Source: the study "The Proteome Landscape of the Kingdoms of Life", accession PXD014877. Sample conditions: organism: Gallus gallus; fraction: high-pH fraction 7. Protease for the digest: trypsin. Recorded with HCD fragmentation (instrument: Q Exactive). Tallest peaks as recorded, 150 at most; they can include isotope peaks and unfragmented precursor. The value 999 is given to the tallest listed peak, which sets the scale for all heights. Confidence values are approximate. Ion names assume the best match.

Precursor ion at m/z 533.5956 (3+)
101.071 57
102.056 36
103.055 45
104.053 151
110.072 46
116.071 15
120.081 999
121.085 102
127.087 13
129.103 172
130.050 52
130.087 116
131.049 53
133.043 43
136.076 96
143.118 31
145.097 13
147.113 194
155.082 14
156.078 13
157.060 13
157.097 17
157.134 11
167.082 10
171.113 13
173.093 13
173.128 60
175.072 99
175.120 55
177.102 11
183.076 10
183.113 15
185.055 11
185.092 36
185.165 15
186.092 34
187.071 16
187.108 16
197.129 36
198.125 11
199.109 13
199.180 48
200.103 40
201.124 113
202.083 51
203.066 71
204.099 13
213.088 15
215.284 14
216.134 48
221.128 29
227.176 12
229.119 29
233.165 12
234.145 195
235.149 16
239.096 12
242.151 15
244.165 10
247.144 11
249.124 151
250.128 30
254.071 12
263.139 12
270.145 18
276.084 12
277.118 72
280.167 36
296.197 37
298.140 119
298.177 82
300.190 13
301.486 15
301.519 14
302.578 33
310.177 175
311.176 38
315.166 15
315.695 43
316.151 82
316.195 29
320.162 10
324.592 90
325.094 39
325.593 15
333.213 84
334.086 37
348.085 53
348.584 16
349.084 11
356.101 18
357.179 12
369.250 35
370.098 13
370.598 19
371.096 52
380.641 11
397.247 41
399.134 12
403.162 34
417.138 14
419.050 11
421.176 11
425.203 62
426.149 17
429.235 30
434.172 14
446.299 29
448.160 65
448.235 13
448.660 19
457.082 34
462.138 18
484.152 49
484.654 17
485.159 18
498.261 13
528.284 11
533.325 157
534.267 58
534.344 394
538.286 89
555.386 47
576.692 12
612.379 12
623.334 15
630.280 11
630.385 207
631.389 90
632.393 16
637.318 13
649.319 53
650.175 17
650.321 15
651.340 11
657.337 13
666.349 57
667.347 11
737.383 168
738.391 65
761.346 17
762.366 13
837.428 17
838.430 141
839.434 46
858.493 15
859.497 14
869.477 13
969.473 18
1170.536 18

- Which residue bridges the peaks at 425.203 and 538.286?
  The two peaks differ by 113.083; this matches leucine or isoleucine (L/I), residue mass 113.084.

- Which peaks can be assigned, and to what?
  147.113 -> y1 +K, 310.177 -> y2 +Y, 425.203 -> y3 +D, 538.286 -> y4 +L, 666.349 -> y5 +Q, 737.383 -> y6 +A, 838.430 -> y7 +T, 969.473 -> y8 +M, 1170.536 -> y10 +SN, 203.066 -> b2 +DS, 316.151 -> b3 +I, 429.235 -> b4 +L, 761.346 -> b7 +SNM, 129.103 -> y1-H2O, 130.087 -> y1-NH3, 204.099 -> y3-H2O++, 649.319 -> y5-NH3, 185.055 -> b2-H2O, 298.140 -> b3-H2O, 498.261 -> b5-H2O, 175.072 -> a2, 315.166 -> internal-LSN, 357.179 -> internal-QLD, 434.172 -> internal-SNMT, 101.071 -> imm(Q), 104.053 -> imm(M), 136.076 -> imm(Y), 650.321 -> y5-NH3 iso1, 667.347 -> y5 iso1, 738.391 -> y6 iso1, 839.434 -> y7 iso1

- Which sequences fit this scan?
    DSILSNMTAQLDYK	99%

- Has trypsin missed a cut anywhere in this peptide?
  No missed sites.

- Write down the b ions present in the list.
  b2, b3, b4 and b7.

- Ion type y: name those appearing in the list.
  y1, y2, y3, y4, y5, y6, y7, y8 and y10.

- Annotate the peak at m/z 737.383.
  The ion y6 gives the peak at m/z 737.383; it corresponds to the last 6 residues (AQLDYK), charge 1+.